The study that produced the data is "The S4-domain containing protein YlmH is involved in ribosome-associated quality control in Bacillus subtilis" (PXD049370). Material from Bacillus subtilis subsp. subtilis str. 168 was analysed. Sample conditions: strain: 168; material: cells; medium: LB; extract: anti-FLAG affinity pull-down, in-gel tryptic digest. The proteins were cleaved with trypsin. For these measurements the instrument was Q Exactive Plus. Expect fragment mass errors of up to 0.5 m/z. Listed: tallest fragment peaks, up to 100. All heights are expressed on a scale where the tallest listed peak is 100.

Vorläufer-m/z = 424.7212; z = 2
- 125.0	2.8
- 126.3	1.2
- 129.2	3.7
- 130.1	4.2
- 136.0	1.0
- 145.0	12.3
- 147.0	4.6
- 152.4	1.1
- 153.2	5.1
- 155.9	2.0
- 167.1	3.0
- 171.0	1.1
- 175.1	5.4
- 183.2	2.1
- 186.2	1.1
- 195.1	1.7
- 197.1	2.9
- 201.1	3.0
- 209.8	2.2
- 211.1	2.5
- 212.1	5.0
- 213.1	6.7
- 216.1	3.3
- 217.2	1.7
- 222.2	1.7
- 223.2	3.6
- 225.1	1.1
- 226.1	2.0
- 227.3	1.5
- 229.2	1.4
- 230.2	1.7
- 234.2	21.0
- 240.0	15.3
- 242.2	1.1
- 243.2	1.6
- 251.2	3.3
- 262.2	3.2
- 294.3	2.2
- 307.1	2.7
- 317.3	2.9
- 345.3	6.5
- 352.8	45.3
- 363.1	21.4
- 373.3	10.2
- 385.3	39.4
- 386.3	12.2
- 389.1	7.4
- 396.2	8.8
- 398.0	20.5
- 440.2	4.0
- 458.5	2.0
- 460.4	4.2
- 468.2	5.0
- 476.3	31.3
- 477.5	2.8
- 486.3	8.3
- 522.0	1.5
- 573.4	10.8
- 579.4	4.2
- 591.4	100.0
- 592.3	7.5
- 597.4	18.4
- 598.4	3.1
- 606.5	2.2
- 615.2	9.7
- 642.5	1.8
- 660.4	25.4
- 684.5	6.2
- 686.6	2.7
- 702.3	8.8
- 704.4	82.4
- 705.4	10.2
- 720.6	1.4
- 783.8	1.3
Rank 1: GSLDLESK
Est. probability: 99%
Mods: none; Elemental formula: C35H61N9O15; Mass error: -1.0 ppm; Matched intensity: 65%; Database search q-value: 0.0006; Taxon: Bacillus subtilis; Stretches of unproven order: none
Peak annotations:
147.0 y1
234.2 y2
363.1 y3
476.3 y4
591.4 y5
704.4 y6
352.8 y6++
396.2 y7++
145.0 b2
373.3 b4
486.3 b5
615.2 b6
702.3 b7
129.2 y1-H2O
130.1 y1-NH3
216.1 y2-H2O
240.0 b3-H2O
468.2 b5-H2O
597.4 b6-H2O
477.5 y4 isotope
592.3 y5 isotope
598.4 b6-H2O isotope
705.4 y6 isotope